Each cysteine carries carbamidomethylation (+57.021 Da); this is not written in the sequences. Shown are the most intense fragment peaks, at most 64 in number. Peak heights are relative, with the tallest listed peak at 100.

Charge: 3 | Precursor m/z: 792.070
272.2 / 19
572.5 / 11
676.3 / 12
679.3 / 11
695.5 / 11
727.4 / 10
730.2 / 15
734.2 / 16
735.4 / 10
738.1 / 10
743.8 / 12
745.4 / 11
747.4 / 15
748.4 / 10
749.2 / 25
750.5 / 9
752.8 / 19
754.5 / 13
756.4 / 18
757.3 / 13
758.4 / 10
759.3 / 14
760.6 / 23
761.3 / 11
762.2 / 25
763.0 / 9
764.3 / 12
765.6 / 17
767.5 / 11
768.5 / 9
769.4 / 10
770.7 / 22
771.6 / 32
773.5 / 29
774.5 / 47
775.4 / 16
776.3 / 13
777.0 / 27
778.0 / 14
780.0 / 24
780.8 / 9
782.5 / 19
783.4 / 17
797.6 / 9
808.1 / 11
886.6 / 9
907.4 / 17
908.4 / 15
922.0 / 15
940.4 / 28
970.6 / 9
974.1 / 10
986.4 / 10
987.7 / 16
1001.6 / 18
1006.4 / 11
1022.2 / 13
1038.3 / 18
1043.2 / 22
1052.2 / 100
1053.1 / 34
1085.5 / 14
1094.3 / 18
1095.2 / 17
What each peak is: y2 +PR at 272.2; y8 at 986.4; y17++ at 1001.6; b14++ at 808.1; b16++ +VE at 922.0; b17++ +M at 987.7; b18++ +E at 1052.2
Ranking:
#1 ESRPQQQPPALRPEVEMEPR - 90%
Modified residues: none
Chemical formula: C100H164N32O33S
Cleavages seen: 6 of 19
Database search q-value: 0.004
Stretches of unproven order: E1-R3, P4-R12, P13-E14, V15-E16, P19-R20

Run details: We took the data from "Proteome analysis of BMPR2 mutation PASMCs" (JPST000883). Source species: Mus musculus. The sample: material: pulmonary artery smooth muscle cells; treatment: hypoxia. The enzyme used for digestion was trypsin. Acquired on Orbitrap Fusion ETD. Fragments were measured at unit resolution, so match them within 0.5 m/z.